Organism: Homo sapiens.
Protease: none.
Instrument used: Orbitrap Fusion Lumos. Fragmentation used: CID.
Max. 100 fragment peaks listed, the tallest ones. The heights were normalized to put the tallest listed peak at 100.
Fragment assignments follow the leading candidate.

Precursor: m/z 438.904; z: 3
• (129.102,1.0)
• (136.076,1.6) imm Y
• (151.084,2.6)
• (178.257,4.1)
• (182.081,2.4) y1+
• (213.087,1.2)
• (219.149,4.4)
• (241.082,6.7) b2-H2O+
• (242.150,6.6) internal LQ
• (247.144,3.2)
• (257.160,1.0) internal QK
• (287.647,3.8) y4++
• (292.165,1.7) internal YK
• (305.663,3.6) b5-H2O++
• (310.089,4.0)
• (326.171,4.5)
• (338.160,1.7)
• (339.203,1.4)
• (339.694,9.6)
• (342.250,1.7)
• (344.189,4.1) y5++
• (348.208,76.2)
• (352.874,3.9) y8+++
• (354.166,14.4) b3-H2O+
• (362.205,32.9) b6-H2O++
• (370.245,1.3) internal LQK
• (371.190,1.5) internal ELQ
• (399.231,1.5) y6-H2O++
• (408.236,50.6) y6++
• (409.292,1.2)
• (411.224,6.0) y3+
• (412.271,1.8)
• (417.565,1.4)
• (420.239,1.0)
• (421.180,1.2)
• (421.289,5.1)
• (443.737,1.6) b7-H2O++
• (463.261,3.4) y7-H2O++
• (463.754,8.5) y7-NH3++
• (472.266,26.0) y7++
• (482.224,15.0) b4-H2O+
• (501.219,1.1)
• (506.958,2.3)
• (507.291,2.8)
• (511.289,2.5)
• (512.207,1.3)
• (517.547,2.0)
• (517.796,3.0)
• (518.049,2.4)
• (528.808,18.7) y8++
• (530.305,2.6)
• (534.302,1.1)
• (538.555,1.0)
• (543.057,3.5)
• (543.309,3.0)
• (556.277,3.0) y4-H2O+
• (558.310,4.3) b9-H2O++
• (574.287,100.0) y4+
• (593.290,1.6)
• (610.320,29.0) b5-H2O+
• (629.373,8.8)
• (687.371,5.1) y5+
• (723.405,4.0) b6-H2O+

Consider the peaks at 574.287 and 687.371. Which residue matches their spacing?
Subtraction gives 113.084, which matches the residue mass of leucine or isoleucine (L/I) (113.084).

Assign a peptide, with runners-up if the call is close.
EELQKIYKTY
Confidence in the match: secure